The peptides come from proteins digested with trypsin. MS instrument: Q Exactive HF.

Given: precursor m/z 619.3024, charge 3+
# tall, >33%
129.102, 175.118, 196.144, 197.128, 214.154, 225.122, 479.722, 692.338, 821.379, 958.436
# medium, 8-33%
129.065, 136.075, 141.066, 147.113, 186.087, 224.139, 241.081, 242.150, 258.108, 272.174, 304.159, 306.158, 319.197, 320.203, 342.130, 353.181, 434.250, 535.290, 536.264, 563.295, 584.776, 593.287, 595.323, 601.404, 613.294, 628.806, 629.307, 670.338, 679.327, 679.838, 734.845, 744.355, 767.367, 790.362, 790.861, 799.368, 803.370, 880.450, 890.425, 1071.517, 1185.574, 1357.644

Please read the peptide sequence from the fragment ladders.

Taking the precursor at m/z 619.3024 with its charge of 3+, we get a neutral mass of 1854.885 Da.

y ladder from the C-terminus, baseline water + proton = 19.018:
y1 175.118: +156.100 = R
y2 306.158: +131.040 = M
y3 434.250: +128.092 = K
y4 563.295: +129.045 = E
y5 692.338: +129.043 = E
y6 821.379: +129.041 = E
y7 958.436: +137.057 = H
y8 1071.517: +113.081 = L/I
y9 1185.574: +114.057 = N
y11 1357.644: +172.070 = a mass that would fit A + T
Between the last y ion and the whole peptide (MH+): 498.25 = an unread stretch

These singly charged ions give only part of the sequence: [gap 498.25][gap 172.070]NLHEEEKMR. Leu and Ile weigh the same, so both are written L.

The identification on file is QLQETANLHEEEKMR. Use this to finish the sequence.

498.25 = QLQE (calculated 498.244)
172.070 = TA (calculated 172.085)
Peptide mass: 1854.889 Da (calculated).

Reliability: confident, 99%
What each peak is: 175.118 y1 | 306.158 y2 | 434.250 y3 | 563.295 y4 | 692.338 y5 | 821.379 y6 | 958.436 y7 | 479.722 y7++ | 1071.517 y8 | 536.264 y8++ | 1185.574 y9 | 593.287 y9++ | 628.806 y10++ | 1357.644 y11 | 679.327 y11++ | 242.150 b2 | 803.370 y6-H2O | 584.776 y9-NH3++ | 734.845 y12-H2O++ | 799.368 y13-NH3++ | 224.139 b2-H2O | 225.122 b2-NH3 | 353.181 b3-NH3 | 767.367 b7-H2O | 880.450 b8-H2O | 214.154 a2 | 613.294 p-H2O+++ | 186.087 internal-AN | 258.108 internal-QE | 629.307 y10++ 13C